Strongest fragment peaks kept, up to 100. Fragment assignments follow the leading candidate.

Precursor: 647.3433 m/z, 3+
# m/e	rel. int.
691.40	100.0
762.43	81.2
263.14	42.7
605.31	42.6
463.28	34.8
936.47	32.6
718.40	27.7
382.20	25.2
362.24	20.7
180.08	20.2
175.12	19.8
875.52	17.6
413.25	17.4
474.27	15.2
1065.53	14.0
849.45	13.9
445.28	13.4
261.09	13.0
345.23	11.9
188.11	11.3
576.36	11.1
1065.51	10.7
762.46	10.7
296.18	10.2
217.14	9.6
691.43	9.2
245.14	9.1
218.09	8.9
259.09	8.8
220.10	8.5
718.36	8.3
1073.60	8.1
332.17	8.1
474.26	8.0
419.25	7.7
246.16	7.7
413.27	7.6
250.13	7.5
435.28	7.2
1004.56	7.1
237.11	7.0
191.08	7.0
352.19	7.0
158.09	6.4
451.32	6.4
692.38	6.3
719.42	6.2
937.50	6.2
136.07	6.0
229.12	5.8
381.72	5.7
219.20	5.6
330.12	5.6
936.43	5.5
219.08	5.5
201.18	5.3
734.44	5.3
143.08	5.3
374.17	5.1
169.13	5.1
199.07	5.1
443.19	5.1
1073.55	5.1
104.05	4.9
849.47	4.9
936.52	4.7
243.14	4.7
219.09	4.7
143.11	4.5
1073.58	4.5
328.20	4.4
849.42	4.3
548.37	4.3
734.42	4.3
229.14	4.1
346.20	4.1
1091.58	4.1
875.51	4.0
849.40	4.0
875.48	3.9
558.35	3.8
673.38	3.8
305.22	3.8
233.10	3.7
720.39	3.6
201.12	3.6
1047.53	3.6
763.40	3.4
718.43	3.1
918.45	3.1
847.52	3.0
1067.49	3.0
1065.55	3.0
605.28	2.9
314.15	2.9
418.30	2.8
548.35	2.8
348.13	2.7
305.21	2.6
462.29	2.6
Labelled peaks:
175.12 y(1)
246.16 y(2)
345.23 y(3)
474.27 y(4)
605.31 y(5)
718.40 y(6)
849.45 y(7)
936.47 y(8)
1065.51 y(9)
362.24 b(1)
463.28 b(2)
576.36 b(3)
691.40 b(4)
762.43 b(5)
875.51 b(6)
1004.56 b(7)
1091.58 b(8)
158.09 y(1)-NH3
328.20 y(3)-NH3
918.45 y(8)-H2O
445.28 b(2)-H2O
558.35 b(3)-H2O
673.38 b(4)-H2O
1073.58 b(8)-H2O
435.28 a(2)
548.37 a(3)
734.44 a(5)
847.52 a(6)
201.12 internal-ID-CO
229.12 internal-ID
243.14 internal-LE
245.14 internal-ML
261.09 internal-ME
332.17 internal-SML
348.13 internal-ESM
374.17 internal-LME
104.05 M immonium
Interpretation: (itraq8)-GTIDALESMLMEVAR
Estimated confidence: 99%
Mods: an iTRAQ 8-plex tag on the N-terminus
Matched intensity: 55%
Observed mass: 1939.008 Da

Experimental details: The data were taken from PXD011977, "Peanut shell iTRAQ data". The origin of the sample is Arachis hypogaea. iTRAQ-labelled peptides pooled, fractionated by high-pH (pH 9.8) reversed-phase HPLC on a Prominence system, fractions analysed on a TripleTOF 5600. Sample details: run type: fraction series; material: shell; extract: high-pH reversed-phase peptide fraction; itraq channels: mixed treatment conditions. The peptides result from digestion with trypsin. Acquired on TripleTOF 5600.